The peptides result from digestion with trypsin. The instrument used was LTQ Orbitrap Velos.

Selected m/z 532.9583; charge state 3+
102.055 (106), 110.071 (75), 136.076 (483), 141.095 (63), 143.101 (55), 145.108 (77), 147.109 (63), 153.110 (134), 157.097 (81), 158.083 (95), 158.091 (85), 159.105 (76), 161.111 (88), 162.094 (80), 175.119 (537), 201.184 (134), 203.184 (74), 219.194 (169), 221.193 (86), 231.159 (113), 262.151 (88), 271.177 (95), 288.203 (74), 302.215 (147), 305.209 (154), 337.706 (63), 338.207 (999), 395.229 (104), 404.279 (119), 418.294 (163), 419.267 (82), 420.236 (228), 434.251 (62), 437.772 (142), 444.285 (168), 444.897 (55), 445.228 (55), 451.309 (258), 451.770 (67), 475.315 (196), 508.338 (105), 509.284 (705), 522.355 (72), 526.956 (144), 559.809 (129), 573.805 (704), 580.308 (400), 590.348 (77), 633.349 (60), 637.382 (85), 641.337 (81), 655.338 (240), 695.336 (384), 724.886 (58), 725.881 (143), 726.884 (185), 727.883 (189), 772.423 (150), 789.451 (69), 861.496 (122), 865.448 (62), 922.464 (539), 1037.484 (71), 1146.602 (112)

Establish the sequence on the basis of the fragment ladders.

For the precursor at m/z 532.9583 in charge state 3+, the neutral mass is 1595.853 Da.

y ions, from the C-terminus, starting at water plus a proton (19.018):
y1 175.119: +156.101 = R
y2 288.203: +113.084 = L/I
y4 580.308: +292.105 = maybe E + Y; order not shown
y5 695.336: +115.028 = D
y7 865.448: +170.112 = maybe A + V, or G + L/I; order not shown
y8 922.464: +57.016 = G
y9 1037.484: +115.020 = D
Subtracting the last y ion from MH+: 559.38 = maybe R + V, after taking off the terminal +304.21; order not shown

b series (read from the N-terminus; start 1.007, a proton):
b? 789.451: +788.444 = unidentified residues
b? 1146.602: +357.151 = unidentified residues
MH+ - H2O - last b ion: 432.25 = unidentified residues

Between the cleavages of b 789.451 and y 865.448, by the precursor mass: 57.03 = G
Between the cleavages of b 789.451 and y 695.336, by the precursor mass: 113.08 = L/I
Between the cleavages of b 1146.602 and y 580.308, by the precursor mass: 129.04 = E
Between the cleavages of b 1146.602 and y 288.203, by the precursor mass: 163.06 = Y

Result: [559.38]DGGLDEYLR, incomplete where a mass is shown. L is written for L/I.

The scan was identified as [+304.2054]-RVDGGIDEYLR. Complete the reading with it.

559.38 Da is [+304.2054]-RV, whose residues add up to 559.375.
Whole peptide: calculated 1595.857 Da, measured 1595.853.

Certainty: 99%
Assigned peaks:
| m/z | ion |
|---|---|
| 338.207 | b3^2+ |
| 509.284 | b7^2+ |
| 573.805 | b8^2+ |
| 922.464 | y8 |
| 175.119 | y1 |
| 136.076 | imm. Y |
| 580.308 | y4 |
| 695.336 | y5 |
| 655.338 | b9^2+ |
| 772.423 | b5-17 |
| 526.956 | p-18^3+ |
| 231.159 | b1^2+ |
| 1146.602 | b8 |
| 102.055 | imm. E |
| 395.229 | b5^2+ |
| 271.177 | y2-17 |
| 158.091 | y1-17 |
| 288.203 | y2 |
| 1037.484 | y9 |
| 789.451 | b5 |
| 451.770 | b6^2+ |
| 865.448 | y7 |